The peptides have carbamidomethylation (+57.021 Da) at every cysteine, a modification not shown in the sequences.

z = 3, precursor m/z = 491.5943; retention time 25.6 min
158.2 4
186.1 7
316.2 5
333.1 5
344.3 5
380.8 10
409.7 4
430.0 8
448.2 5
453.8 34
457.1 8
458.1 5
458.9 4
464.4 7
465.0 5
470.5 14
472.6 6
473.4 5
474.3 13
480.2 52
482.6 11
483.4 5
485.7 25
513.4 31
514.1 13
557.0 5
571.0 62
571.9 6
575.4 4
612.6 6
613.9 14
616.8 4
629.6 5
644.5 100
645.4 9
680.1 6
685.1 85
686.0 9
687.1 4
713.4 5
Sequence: NAM[+15.9949]DPAAVGSRVLR 99%
PTMs: oxidation on M3
Formula: C60H105N21O20S
Precursor mass error: +3.1 ppm
Intensity explained: 47%
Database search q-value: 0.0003
Peak annotations: y9^2 = 465.0 | y10^2 = 513.4 | y11^2 = 571.0 | y11^3 = 380.8 | y12^2 = 644.5 | y13^2 = 680.1 | y13^3 = 453.8 | b2 = 186.1 | b3 = 333.1 | b4 = 448.2 | prec-H2O^3 = 485.7

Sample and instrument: Recorded for this sample: run type: standard; material: synthetic tryptic peptide pool. Spectra were recorded on Orbitrap Fusion ETD using CID fragmentation. Fragment masses are of low resolution, good to about 0.5 m/z. The peptides are synthetic standards.